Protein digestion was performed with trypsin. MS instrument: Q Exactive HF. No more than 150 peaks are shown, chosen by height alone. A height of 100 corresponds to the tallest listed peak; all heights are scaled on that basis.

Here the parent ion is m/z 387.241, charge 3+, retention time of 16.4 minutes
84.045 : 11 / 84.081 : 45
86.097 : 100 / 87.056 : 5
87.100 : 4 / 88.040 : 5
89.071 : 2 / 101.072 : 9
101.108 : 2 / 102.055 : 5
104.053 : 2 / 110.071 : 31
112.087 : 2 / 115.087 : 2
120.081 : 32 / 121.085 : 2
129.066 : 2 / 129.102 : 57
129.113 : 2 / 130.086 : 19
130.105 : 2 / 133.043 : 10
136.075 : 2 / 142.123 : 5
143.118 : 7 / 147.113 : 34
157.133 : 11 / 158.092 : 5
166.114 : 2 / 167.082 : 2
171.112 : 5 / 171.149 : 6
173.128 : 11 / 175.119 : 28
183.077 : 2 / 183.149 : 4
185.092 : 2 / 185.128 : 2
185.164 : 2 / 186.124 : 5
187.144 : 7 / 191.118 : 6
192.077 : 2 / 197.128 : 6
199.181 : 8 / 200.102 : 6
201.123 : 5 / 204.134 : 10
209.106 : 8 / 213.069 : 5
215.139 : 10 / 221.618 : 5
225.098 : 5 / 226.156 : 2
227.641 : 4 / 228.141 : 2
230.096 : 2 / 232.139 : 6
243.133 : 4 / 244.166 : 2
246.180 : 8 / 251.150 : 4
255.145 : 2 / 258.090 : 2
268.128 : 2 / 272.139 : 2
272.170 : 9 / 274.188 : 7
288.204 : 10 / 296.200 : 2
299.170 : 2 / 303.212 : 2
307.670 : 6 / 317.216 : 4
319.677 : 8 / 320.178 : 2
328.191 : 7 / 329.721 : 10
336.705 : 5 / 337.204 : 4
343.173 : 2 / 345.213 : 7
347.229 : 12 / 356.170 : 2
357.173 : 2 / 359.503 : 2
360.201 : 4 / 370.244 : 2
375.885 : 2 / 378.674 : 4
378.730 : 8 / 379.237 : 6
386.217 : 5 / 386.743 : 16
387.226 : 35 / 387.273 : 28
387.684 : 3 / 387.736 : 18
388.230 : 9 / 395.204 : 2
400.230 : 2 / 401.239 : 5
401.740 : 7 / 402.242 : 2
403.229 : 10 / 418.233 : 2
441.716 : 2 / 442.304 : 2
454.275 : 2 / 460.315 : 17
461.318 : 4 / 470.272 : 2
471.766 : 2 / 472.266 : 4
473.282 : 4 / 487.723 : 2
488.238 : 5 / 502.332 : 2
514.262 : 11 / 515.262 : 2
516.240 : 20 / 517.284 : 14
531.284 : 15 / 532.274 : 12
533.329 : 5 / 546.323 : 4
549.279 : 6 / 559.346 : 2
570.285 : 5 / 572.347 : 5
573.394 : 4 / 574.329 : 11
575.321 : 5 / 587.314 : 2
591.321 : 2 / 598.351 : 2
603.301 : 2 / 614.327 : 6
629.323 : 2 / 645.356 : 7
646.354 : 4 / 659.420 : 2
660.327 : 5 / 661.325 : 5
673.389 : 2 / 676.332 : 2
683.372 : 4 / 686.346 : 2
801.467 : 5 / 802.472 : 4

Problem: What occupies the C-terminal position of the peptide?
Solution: K, that is, lysine.

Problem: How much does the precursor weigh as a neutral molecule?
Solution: Take the m/z, subtract 1.00728, multiply what remains by 3, and you get 1158.701 Da.

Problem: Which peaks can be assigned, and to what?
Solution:
147.113  y1
246.180  y2
347.229  y3
460.315  y4
573.394  y5
129.102  b2++
587.314  b5
130.086  y1-NH3
442.304  y4-H2O
400.230  y7-NH3++
221.618  b4-NH3++
570.285  b5-NH3
683.372  b6-NH3
101.108  a1
357.173  int(DQI)
84.045  Imm-Q-NH3
84.081  Imm-K-NH3
86.097  Imm-L/I
88.040  Imm-D
101.072  Imm-Q
87.100  Imm-L/I isotope
461.318  y4 isotope

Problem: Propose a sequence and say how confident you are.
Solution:
#1 KKSDQILTVK: 99%
Probably mixed in: AQVLAGGR/2 at m/z 386.23, with y1 175.119, b2 200.102, y2 232.139, b3 299.170, y4 360.201, y5 473.282, y6 572.347